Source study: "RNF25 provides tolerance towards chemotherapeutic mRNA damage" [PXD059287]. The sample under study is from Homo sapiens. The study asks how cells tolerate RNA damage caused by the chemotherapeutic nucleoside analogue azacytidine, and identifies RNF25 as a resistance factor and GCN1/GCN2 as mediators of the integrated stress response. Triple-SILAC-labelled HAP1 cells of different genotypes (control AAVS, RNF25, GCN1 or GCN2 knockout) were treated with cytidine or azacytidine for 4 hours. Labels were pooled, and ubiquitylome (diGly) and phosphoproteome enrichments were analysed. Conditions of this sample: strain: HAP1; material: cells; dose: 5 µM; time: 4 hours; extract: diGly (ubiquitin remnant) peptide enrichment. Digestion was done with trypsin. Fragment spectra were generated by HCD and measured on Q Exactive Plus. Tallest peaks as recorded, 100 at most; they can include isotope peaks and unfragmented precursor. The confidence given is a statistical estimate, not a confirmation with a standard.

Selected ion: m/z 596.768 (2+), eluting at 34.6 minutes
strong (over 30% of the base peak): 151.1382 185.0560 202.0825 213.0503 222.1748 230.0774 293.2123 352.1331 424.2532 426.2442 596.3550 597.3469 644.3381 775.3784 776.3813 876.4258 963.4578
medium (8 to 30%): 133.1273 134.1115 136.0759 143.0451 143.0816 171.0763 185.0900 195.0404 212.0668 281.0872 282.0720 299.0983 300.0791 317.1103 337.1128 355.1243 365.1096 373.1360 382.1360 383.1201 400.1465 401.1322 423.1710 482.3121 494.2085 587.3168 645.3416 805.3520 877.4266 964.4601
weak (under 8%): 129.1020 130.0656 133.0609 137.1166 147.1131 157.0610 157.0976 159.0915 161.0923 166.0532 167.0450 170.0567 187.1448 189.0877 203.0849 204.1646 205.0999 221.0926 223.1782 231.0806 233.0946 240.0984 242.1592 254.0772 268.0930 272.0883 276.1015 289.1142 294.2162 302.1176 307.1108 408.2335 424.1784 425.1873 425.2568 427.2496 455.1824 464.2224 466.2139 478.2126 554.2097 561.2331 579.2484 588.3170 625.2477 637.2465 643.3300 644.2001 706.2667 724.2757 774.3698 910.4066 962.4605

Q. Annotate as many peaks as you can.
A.
151.1382: y1
222.1748: y2
293.2123: y3
424.2532: y4
587.3168: y5
644.3381: y6
775.3784: y7
876.4258: y8
963.4578: y9
230.0774: b2
317.1103: b3
133.1273: y1-H2O
134.1115: y1-NH3
204.1646: y2-H2O
212.0668: b2-H2O
213.0503: b2-NH3
299.0983: b3-H2O
300.0791: b3-NH3
400.1465: b4-H2O
401.1322: b4-NH3
202.0825: a2
289.1142: a3
143.0816: internal AA
161.0923: internal ST-CO
171.0763: internal ST-H2O
189.0877: internal ST
203.0849: internal MA
205.0999: internal TM-CO
221.0926: internal GY
233.0946: internal TM
352.1331: internal MGY
423.1710: internal GYMA
136.0759: imm(Y)
223.1782: y2 M+1
231.0806: b2 M+1
294.2162: y3 M+1
424.1784: internal GYMA M+1
425.2568: y4 M+1
588.3170: y5 M+1
645.3416: y6 M+1
776.3813: y7 M+1
877.4266: y8 M+1
964.4601: y9 M+1

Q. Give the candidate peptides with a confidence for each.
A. DNSTMGYMAAK(+4.03) [99%]

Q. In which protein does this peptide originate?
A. Heat shock protein HSP 90-alpha (HSP90AA1, P07900), residues 621 to 631.

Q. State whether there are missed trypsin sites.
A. There are none.

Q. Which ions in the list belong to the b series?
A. b2 and b3.